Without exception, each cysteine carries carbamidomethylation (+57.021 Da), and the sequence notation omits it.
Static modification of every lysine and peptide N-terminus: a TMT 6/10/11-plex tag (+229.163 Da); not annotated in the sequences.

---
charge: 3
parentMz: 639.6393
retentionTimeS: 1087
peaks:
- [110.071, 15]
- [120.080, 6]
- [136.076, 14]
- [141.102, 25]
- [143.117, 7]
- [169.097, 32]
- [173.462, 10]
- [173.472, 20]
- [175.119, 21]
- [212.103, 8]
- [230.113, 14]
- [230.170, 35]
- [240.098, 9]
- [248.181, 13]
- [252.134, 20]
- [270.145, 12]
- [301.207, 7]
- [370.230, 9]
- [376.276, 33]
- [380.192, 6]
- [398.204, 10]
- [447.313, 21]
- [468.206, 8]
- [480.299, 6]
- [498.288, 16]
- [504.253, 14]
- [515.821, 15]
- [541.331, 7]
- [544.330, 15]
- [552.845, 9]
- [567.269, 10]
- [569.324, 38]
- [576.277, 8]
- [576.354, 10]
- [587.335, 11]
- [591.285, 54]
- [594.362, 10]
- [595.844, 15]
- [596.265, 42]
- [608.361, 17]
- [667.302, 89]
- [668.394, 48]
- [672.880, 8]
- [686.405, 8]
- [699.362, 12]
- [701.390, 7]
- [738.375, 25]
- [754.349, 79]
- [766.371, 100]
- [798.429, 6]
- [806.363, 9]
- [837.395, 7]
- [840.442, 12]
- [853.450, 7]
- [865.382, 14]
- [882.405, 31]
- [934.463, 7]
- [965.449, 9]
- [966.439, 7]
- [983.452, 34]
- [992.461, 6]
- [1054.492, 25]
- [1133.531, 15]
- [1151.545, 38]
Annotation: 175.119 [y1+ +R] | 504.253 [y4+ +SNQ] | 591.285 [y5+ +S] | 754.349 [y6+ +Y] | 882.405 [y7+ +Q] | 983.452 [y8+ +T] | 1054.492 [y9+ +A] | 1151.545 [y10+ +P] | 576.277 [y10++] | 301.207 [b1+ +A] | 468.206 [b2+ +S[Phospho]] | 596.265 [b4+ +GA] | 667.302 [b5+ +A] | 766.371 [b6+ +V] | 934.463 [b8+ +PA] | 865.382 [y7-NH3+] | 965.449 [y8-H2O+] | 1133.531 [y10-H2O+] | 567.269 [y10-H2O++] | 370.230 [b2-H3PO4+] | 498.288 [b4-H3PO4+] | 569.324 [b5-H3PO4+] | 668.394 [b6-H3PO4+] | 738.375 [a6+] | 141.102 [internal PA-CO] | 169.097 [internal PA] | 212.103 [internal TQ-H2O] | 230.113 [internal TQ] | 252.134 [internal PAT-H2O] | 270.145 [internal PAT] | 398.204 [internal PATQ] | 136.076 [imm Y] | 230.170 [cleaved tag]
Top candidate: AS[Phospho]GAAVPATQYSSNQR - secure
Calculated mass: 1915.8992 Da
Mass error: -1.6 ppm
Backbone bonds with an ion: 12 of 15
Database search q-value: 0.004
Protein match: Bromo domain-containing protein (CTHT_0038800, G0S8N9)
Protein positions: 307-322
Measured neutral mass: 1915.896 Da
Stretches of unproven order: G3-A4, S13-Q15

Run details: Sample: Thermochaetoides thermophila. Sample details: strain: CGMCC 3.17990; material: mycelium; medium: CCM medium; time: 3 days growth; temperature: 30, 50 and 55 °C mixed in one TMT set; fraction: 3. For digestion, trypsin was used. Mass spectrometer Q Exactive Plus, fragmentation HCD.